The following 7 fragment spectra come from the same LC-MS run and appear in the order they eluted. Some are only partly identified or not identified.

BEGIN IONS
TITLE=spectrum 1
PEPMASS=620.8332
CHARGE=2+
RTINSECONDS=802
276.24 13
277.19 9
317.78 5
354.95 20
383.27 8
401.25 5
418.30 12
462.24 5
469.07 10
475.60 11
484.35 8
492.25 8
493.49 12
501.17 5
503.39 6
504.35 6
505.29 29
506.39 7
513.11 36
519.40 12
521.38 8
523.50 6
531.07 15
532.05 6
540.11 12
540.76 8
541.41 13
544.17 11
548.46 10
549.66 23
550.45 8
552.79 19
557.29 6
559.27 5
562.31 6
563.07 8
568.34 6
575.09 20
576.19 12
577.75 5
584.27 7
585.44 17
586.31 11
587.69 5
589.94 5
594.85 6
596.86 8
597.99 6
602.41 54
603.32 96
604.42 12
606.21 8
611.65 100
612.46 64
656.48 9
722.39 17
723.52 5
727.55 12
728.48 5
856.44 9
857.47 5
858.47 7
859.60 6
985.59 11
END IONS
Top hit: AAIEEAHK(+8)NNK(+8) - confident, 99%
Peak identities: p-H2O 2+ at 611.65; b6 or y10 2+ at 585.44; b7 at 722.39; y8 2+ at 493.49; y6 at 727.55; y4 at 519.40; y8 at 985.59; y7 at 856.44; y5 at 656.48; y3 at 383.27; b8 at 858.47; y6 isotope at 728.48; b7 isotope at 723.52; y7 isotope at 857.47

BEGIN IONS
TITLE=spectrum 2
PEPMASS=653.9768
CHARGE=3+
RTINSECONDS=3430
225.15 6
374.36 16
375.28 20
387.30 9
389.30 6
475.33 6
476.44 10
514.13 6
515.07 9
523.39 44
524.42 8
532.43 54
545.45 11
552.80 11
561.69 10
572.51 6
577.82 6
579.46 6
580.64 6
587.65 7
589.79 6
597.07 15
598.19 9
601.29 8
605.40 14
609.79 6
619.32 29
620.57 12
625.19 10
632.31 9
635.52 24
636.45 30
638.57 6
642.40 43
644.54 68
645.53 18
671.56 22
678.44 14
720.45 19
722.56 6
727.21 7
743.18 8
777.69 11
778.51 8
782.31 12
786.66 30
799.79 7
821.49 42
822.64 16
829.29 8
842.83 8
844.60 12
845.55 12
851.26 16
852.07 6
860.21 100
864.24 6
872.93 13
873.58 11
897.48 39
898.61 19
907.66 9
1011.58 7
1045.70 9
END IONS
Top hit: (+26)-SKFTEYDNKTDESIEK - fairly confident, 85%; alternatively other - doubtful, 15%
Peak identities: y14 2+ at 860.21; y9 2+ at 532.43; y9-H2O 2+ at 523.39; y7 at 821.49; b7 at 897.48; y13 2+ or b13 2+ at 786.66; b5 at 619.32; y11 2+ at 671.56; y6 at 720.45; b7 isotope at 898.61; y7 isotope at 822.64; b11 2+ at 678.44; y5 at 605.40; b6 at 782.31; y4 at 476.44; b15 2+ at 907.66; b5-H2O at 601.29; b12 2+ at 743.18; b8 at 1011.58; y8 2+ at 475.33; y10 2+ at 589.79; b2-NH3 at 225.15

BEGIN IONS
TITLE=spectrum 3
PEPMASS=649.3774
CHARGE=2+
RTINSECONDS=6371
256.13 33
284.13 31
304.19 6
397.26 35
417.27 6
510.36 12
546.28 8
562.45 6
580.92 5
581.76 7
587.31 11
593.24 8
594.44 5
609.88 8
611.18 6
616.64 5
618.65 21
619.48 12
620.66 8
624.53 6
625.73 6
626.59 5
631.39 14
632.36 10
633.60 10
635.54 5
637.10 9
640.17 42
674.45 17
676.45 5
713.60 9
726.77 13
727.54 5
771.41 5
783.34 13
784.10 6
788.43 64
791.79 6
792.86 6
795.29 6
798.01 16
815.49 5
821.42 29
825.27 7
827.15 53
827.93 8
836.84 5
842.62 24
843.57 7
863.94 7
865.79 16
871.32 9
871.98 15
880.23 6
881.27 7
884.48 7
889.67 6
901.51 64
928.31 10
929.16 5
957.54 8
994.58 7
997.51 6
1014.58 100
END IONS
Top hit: (cam)-LLLLNQELER - leaning, 65%; alternatively other - doubtful, 35%
Peak identities: y8 at 1014.58; y6 at 788.43; y7 at 901.51; p-H2O 2+ at 640.17; b3 at 397.26; a2 at 256.13; b2 at 284.13; y5 at 674.45; b4 at 510.36; y4 at 546.28; b8 at 994.58; y7-NH3 at 884.48; y8-NH3 at 997.51; b5 at 624.53; y3 at 417.27; y2 at 304.19; y6-NH3 at 771.41

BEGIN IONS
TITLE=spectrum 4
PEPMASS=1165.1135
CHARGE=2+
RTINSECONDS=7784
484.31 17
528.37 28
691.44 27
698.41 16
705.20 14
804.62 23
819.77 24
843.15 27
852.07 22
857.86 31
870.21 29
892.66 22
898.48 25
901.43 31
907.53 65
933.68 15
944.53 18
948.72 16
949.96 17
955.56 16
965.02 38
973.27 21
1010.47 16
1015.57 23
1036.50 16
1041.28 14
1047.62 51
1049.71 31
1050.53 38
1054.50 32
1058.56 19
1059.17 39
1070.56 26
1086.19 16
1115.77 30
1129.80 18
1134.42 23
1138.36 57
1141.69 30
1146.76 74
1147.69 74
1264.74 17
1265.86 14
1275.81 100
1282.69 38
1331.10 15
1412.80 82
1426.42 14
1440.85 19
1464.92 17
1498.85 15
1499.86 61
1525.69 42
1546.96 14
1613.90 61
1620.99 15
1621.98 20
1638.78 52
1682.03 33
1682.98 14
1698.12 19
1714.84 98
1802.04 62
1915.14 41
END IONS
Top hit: VLSTDVTNSHDINELYLFLK(+8) - confident, 99%
Peak identities: y10 at 1275.81; y14 at 1714.84; y11 at 1412.80; y15 2+ at 907.53; b16 at 1802.04; y12 at 1499.86; y13 at 1613.90; b15 at 1638.78; y8 at 1047.62; b14 at 1525.69; b17 at 1915.14; y18 2+ at 1059.17; b12 at 1282.69; y16 2+ at 965.02; b10 at 1054.50; b16 2+ at 901.43; y14 2+ at 857.86; y19 2+ at 1115.77; y4 at 528.37; y5 at 691.44; y17 2+ at 1015.57; y6 at 804.62; b12-H2O at 1264.74; b10-H2O at 1036.50; b7-H2O at 698.41; y7 at 933.68; b12-H2O isotope at 1265.86

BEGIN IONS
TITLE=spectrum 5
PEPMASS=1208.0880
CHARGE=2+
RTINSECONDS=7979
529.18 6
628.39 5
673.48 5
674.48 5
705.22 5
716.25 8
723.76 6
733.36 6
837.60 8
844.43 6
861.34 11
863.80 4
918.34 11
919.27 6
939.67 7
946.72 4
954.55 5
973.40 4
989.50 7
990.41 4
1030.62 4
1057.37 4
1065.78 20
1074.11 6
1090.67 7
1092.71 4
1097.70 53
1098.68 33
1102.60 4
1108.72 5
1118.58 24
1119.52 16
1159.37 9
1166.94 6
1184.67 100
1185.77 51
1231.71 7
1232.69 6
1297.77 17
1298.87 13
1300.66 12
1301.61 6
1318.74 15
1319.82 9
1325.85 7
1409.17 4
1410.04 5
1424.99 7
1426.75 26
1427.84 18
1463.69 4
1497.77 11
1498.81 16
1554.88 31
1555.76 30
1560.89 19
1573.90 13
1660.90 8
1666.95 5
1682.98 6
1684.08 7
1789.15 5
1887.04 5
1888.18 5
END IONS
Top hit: (cam)-LDAGDGFQGAEISPYYDSLLVK - leaning, 65%; alternatively other - doubtful, 35%
Peak identities: y10 at 1184.67; y9 at 1097.70; y10 isotope at 1185.77; y9 isotope at 1098.68; y14 at 1554.88; y14 isotope at 1555.76; y12 at 1426.75; b11 at 1118.58; y20 2+ at 1065.78; b15-H2O at 1560.89; y12 isotope at 1427.84; y11 at 1297.77; b11 isotope at 1119.52; b13 at 1318.74; y11 isotope at 1298.87; b13-H2O at 1300.66; y13 at 1497.77; b8 at 861.34; b9 at 918.34; b13 isotope at 1319.82; b7-NH3 at 716.25; y7 at 837.60; b12 at 1231.71; b10 at 989.50; y15 isotope at 1684.08; b5 at 529.18; b12 isotope at 1232.69; b8-NH3 at 844.43; b9 isotope at 919.27; y15 at 1682.98; b7 at 733.36; y17 isotope at 1888.18; y17 at 1887.04; b10 isotope at 990.41

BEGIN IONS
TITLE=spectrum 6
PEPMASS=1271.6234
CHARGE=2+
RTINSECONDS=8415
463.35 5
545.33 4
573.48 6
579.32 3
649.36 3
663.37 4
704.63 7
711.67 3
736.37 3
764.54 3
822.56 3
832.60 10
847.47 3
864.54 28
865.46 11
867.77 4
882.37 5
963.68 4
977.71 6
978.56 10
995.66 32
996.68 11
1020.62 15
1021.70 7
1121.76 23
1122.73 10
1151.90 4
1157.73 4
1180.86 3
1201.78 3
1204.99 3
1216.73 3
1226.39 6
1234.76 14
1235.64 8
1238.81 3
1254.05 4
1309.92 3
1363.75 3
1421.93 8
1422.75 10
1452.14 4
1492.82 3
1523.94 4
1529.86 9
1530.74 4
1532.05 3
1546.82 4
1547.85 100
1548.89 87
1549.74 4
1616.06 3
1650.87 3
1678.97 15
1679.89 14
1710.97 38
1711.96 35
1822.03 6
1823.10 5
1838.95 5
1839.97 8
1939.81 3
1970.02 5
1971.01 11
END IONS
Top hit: AGLFLAMQYPSEITGVTNADFMR(+10) - confident, 99%
Peak identities: y14 at 1547.85; y14 isotope at 1548.89; y15 at 1710.97; y15 isotope at 1711.96; b9 at 995.66; y7 at 864.54; y10 at 1121.76; y9 at 1020.62; b16 at 1678.97; b16 isotope at 1679.89; y11 at 1234.76; y7 isotope at 865.46; b9 isotope at 996.68; y10 isotope at 1122.73; b9-NH3 at 978.56; b8 at 832.60; y14-H2O at 1529.86; y11 isotope at 1235.64; b13 at 1421.93; b7 at 704.63; y9 isotope at 1021.70; b9-H2O at 977.71; y16-NH3 at 1822.03; b6 at 573.48; y17 at 1970.02; y3 at 463.35; y16 at 1838.95; y16-NH3 isotope at 1823.10; y14-H2O isotope at 1530.74; y8 at 963.68; y12 at 1363.75; y7-NH3 at 847.47; y5 at 649.36; y11-H2O at 1216.73

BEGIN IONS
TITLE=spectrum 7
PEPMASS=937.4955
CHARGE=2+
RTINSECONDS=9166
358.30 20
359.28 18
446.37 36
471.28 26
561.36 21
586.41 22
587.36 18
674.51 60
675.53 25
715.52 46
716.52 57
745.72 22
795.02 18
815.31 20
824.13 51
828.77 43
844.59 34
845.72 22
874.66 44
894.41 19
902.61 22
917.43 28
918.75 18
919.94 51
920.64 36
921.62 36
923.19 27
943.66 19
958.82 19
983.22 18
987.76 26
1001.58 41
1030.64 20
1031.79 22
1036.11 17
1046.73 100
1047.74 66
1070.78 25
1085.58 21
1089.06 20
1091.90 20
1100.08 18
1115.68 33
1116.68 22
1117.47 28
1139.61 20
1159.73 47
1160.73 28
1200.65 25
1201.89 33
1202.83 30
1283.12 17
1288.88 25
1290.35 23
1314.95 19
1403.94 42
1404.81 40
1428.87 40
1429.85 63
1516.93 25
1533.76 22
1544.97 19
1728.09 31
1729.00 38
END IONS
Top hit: (+26)-FAILDEIDSGLDIDALK - fairly confident, 85%; alternatively other - doubtful, 15%
Peak identities: y10 at 1046.73; y10 isotope at 1047.74; y6 at 674.51; y11 at 1159.73; b6 at 715.52; b7 at 828.77; y13 at 1403.94; y13 isotope at 1404.81; b13 at 1428.87; b16 isotope at 1729.00; y4 at 446.37; y8 at 844.59; b16 at 1728.09; y11 isotope at 1160.73; y6 isotope at 675.53; y12 at 1288.88; y14 at 1516.93; b11 at 1200.65; b5 at 586.41; y8 isotope at 845.72; b3 at 358.30; b9 at 1030.64; b8 at 943.66

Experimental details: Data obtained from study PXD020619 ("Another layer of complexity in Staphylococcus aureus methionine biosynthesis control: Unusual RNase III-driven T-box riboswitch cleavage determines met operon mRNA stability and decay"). The sample was obtained from Staphylococcus aureus subsp. aureus str. Newman. Peptides were produced with trypsin as the protease. Frag. method: CID. Fragment masses are of low resolution, good to about 0.5 m/z.